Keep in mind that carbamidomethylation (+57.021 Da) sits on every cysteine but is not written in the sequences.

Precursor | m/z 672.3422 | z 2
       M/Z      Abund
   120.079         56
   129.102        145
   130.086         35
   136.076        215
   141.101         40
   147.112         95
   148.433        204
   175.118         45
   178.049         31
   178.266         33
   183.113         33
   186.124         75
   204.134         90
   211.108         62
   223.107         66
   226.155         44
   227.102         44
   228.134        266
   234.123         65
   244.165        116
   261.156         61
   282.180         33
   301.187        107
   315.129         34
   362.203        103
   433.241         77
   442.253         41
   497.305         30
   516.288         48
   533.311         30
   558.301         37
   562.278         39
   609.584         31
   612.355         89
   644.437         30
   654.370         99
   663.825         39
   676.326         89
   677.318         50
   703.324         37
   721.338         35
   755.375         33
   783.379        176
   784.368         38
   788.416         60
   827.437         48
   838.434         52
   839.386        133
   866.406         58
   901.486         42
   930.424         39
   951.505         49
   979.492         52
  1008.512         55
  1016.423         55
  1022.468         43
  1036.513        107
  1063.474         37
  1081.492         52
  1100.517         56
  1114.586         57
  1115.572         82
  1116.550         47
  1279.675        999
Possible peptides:
1. WVRPEDM[+15.9949]LGPK, probability 0.99
Mods: oxidation on M7
Chemical formula: C60H94N16O17S
Calculated monoisotopic mass: 1342.6704 Da
Precursor mass error: -0.4 ppm
Cleavages seen: 7 of 10
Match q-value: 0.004
Measured neutral mass: 1342.670 Da
Peak assignments: y1-H2O 129.102, y1-NH3 130.086, y1 147.112, y2-H2O 226.155, y2 244.165, y3 301.187, b3 442.253, y5-CH4SO 497.305, p-NH3++ 663.825, y6 676.326, b6 783.379, y8-CH4SO 838.434, b7 930.424, b8-CH4SO 979.492, b9-CH4SO 1036.513, b9 1100.517

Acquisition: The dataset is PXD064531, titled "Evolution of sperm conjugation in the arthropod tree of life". Experimental condition: organism: Cuerna striata; material: spermatostyles (pooled from several males); extract: SDS-PAGE gel slice, in-gel tryptic digest; fraction: gel slice 3. Digested with trypsin. Spectra were acquired on Orbitrap Fusion Lumos.